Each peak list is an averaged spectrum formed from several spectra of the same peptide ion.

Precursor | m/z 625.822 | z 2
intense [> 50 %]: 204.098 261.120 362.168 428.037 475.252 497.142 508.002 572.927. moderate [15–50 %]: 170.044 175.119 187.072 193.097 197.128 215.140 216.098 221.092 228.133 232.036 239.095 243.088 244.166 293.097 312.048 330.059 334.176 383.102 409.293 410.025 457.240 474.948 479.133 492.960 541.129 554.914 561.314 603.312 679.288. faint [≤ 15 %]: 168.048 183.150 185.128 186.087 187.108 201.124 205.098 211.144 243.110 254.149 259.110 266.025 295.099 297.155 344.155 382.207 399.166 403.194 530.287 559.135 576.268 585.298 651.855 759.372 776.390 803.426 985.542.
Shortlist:
- GYINSLGALTGGQ (confidence 0.99)
Mods: none | Cleavages seen: 8 of 12 | Protein match: Isocitrate lyase (aceA, P0A9G6) | Protein positions: 64-76 | Residues the ladder does not order: G1-Y2, S5-L6, G7-A8, G12-Q13
Peak labels: 186.09 y2-18; 187.07 y2-17; 193.10 a2; 204.10 y2; 205.10 y2 13C; 216.10 TGG internal; 221.09 b2; 243.11 y3-18; 261.12 y3; 334.18 b3; 344.16 y4-18; 362.17 y4; 457.24 y5-18; 475.25 y5; 585.30 y7-18; 603.31 y7; 759.37 b8-17; 776.39 b8; 803.43 y9

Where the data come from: Organism(s): Escherichia coli. Fragmentation used: HCD.